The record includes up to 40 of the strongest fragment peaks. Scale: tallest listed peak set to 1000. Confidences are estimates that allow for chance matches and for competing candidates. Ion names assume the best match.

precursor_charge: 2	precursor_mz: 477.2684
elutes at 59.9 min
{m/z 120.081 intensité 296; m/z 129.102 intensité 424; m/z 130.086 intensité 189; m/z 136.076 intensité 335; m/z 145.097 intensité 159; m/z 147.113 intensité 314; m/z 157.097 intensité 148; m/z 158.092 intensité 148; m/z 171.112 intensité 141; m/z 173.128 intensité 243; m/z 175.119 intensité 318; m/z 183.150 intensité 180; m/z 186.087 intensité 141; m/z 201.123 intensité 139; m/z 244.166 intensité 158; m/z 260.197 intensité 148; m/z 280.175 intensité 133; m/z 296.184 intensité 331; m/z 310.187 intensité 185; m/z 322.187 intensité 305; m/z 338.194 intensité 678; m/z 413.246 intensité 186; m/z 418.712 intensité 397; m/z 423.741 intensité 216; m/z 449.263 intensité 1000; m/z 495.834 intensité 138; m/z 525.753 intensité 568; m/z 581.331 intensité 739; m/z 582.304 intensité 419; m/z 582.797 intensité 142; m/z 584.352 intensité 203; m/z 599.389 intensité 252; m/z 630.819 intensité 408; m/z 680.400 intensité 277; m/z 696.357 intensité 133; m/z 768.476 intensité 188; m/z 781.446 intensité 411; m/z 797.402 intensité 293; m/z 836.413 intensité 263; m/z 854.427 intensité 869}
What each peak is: 147.11 y1, 260.20 y2, 581.33 y5, 680.40 y6, 781.45 y7, 129.10 y1-H2O, 130.09 y1-NH3, 145.10 a2, 136.08 imm(Y)
Top candidate: ATTVASYLK (99%)
Mods: none
Chemical formula: C43H72N10O14
Calculated mass: 952.5229 Da
Precursor error: -0.7 ppm
Explained intensity: 25%
Protein match: Probable arabinosyltransferase C (embC, P9WNL5)
Residues: 1042-1050
Taxon: Mycobacterium tuberculosis
Residues the ladder does not order: A1-T2, A5-Y7

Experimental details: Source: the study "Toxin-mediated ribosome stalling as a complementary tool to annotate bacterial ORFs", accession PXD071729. The material is from Mycobacterium tuberculosis H37Rv. Cleaved with trypsin. Acquisition was done on Orbitrap Eclipse.